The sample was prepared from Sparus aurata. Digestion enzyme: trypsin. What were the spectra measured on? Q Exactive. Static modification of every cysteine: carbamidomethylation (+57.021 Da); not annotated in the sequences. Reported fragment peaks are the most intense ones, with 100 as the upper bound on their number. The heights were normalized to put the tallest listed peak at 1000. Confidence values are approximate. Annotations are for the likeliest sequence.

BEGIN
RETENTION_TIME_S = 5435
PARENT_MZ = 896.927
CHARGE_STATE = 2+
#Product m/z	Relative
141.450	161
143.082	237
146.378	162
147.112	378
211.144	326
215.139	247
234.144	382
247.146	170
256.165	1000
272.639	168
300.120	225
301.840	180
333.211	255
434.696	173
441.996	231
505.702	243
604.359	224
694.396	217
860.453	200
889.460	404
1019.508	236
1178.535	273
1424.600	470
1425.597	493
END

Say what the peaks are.
256.17,b3
1425.60,y12 iso1
1424.60,y12
889.46,y8
234.14,y2
147.11,y1
1178.54,y10
333.21,y3
143.08,b2

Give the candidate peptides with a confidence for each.
AALLDMCEGQEELVSK (prob. 0.99)